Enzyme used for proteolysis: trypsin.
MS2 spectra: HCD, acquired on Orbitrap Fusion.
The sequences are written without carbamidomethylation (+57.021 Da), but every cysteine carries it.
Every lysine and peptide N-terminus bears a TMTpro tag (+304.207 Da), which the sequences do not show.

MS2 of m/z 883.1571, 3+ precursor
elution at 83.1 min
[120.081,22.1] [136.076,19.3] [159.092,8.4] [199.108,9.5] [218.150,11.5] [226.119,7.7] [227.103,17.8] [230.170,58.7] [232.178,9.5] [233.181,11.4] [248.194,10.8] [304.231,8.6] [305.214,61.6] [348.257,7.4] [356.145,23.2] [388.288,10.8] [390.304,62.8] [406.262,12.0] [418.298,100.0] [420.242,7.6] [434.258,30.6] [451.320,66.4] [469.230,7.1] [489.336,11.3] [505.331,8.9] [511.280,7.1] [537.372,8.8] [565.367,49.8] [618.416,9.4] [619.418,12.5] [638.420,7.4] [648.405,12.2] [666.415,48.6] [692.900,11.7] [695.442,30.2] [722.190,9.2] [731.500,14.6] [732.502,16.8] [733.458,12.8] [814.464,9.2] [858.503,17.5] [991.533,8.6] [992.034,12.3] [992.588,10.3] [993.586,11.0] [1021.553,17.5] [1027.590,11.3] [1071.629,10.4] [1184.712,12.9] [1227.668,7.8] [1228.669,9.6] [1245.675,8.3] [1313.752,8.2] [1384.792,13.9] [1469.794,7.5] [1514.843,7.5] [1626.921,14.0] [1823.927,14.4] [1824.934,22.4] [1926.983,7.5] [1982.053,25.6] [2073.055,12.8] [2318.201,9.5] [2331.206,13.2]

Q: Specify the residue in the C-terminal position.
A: K, lysine.

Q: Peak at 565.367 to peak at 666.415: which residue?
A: A gap of 101.048 fits threonine (T), residue mass 101.048.

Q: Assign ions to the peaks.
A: y1 (451.32), y3 (695.44), y4 (858.50), y6 (1071.63), y7 (1184.71), y8 (1313.75), y9 (1384.79), y9²⁺ (692.90), y11 (1626.92), y14 (1982.05), y14²⁺ (991.53), b1 (418.30), b2 (565.37), b3 (666.42), b6 (1021.55), b3-H2O (648.41), b8-H2O (1245.68), a1 (390.30), a2 (537.37), a3 (638.42), internal TP (199.11), internal PE (227.10), internal PEE (356.15), internal PEEL (469.23), Imm-F (120.08), Imm-Y (136.08), cleaved tag (305.21), y14²⁺ 13C (992.03)

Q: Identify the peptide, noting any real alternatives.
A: IFTPEELEAEIGRYPFK (0.99)

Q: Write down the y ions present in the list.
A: y1, y3, y4, y6, y7, y8, y9, y11 and y14.

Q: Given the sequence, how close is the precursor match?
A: The theoretical value, m/z 883.1591, yields a relative error of -2.3 ppm.

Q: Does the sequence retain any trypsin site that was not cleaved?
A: 1, namely after R13.